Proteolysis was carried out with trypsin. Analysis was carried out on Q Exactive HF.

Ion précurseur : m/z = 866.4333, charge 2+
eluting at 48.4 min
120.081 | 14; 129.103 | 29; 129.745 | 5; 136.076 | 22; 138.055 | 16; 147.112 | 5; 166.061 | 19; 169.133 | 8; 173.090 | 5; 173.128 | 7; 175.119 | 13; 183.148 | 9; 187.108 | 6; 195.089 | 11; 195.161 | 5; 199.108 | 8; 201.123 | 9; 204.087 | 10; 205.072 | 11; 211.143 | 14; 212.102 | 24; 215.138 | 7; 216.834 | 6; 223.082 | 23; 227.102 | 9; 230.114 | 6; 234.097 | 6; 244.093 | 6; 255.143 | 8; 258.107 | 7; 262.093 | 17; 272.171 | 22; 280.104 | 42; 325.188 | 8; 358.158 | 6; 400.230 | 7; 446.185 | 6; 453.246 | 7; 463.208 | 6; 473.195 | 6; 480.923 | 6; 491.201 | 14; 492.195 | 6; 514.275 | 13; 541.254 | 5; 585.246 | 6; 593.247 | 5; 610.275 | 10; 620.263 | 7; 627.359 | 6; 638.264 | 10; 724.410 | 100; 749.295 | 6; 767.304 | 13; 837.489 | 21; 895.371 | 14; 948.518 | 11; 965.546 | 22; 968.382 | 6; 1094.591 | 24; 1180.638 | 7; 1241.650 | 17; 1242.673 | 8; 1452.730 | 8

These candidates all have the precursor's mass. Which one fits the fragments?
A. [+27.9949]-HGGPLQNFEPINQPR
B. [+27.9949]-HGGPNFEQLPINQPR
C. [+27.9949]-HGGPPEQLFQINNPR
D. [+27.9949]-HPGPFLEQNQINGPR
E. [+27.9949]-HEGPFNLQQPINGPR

B, which is [+27.9949]-HGGPNFEQLPINQPR. Ion types: b and y; matched: 9 for A, 17 for B, 5 for C, 3 for D and 3 for E.

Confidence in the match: 90%
Explained peaks: imm F = 120.081, b1 = 166.061, y1 = 175.119, internal LP-CO = 183.148, a2 = 195.089, b2-H2O = 205.072, internal LP = 211.143, internal PN = 212.102, b2 = 223.082, internal EQ-CO = 230.114, y2-NH3 = 255.143, internal EQ = 258.107, b3-H2O = 262.093, y2 = 272.171, b3 = 280.104, internal PIN = 325.188, y3 = 400.230, internal PINQ = 453.246, b5-H2O = 473.195, b5 = 491.201, y4 = 514.275, a6 = 610.275, b6-H2O = 620.263, y5 = 627.359, b6 = 638.264, y6 = 724.410, b7-H2O = 749.295, b7 = 767.304, y7 = 837.489, b8 = 895.371, y8-NH3 = 948.518, y8 = 965.546, y9 = 1094.591, y10 = 1241.650